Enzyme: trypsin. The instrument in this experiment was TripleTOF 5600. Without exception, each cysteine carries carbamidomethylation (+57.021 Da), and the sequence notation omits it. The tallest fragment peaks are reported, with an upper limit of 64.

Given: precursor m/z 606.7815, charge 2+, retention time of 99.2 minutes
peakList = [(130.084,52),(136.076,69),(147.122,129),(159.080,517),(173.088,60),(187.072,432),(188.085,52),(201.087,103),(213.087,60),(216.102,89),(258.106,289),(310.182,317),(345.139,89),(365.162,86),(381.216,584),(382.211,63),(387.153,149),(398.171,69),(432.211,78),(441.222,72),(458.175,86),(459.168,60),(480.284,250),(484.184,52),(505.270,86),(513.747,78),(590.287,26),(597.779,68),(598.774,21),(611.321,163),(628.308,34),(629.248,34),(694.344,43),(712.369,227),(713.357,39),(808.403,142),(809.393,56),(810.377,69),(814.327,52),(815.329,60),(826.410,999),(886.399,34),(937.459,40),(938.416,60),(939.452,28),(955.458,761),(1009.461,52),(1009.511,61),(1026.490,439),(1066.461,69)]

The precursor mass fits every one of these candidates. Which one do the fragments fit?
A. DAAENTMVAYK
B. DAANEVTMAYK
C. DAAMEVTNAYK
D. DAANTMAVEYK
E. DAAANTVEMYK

A (DAAENTMVAYK). Count the b and y ions that match: 12 for A, 8 for B, 7 for C, 6 for D and 7 for E.

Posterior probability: 99%
Labelled peaks: 130.084 = y1-NH3 | 136.076 = immonium Y | 187.072 = b2 | 201.087 = internal AE | 258.106 = b3 | 345.139 = internal ENT | 381.216 = y3 | 387.153 = b4 | 480.284 = y4 | 513.747 = y9^2+ | 597.779 = p-H2O^2+ | 611.321 = y5 | 712.369 = y6 | 808.403 = y7-H2O | 809.393 = y7-NH3 | 814.327 = b8-H2O | 815.329 = b8-NH3 | 826.410 = y7 | 937.459 = y8-H2O | 938.416 = y8-NH3 | 955.458 = y8 | 1009.461 = y9-NH3 | 1026.490 = y9 | 1066.461 = b10